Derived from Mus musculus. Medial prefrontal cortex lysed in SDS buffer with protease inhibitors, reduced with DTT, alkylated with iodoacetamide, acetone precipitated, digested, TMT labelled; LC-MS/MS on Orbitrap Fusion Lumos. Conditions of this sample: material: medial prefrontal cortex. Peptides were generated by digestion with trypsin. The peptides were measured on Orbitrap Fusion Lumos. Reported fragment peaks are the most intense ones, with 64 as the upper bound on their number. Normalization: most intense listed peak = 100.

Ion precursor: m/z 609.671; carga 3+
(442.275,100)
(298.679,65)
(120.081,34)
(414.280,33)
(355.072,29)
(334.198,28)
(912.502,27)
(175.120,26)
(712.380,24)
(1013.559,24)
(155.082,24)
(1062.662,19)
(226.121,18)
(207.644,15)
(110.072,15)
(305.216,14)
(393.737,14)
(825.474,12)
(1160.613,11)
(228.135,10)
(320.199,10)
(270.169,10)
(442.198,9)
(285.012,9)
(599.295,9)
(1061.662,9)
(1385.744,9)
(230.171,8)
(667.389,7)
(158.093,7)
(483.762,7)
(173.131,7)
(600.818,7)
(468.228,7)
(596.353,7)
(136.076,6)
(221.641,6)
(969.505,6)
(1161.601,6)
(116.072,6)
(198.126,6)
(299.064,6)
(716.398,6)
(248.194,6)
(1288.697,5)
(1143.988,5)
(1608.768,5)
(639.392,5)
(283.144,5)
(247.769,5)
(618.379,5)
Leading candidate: [TMTpro]-HPGAFTSILNFYR 99%
Monoisotopic mass: 1825.9800 Da
Bond coverage: 10 of 12
Neutral mass: 1825.991 Da
Residues whose order the peaks leave open: N10-Y12
What each peak is: y1 = 175.120, y4 = 599.295, y5 = 712.380, y6 = 825.474, y7 = 912.502, y8 = 1013.559, y9 = 1160.613, y12 = 1385.744, b1 = 442.275, b1 2+ = 221.641, b2 2+ = 270.169, b3 = 596.353, b3 2+ = 298.679, b4 = 667.389, b4 2+ = 334.198, y1-NH3 = 158.093, y3-NH3 = 468.228, a1 = 414.280, a4 = 639.392, internal-PG = 155.082, internal-PGA = 226.121, internal-LN = 228.135, imm H = 110.072, imm F = 120.081, imm Y = 136.076, whole tag = 305.216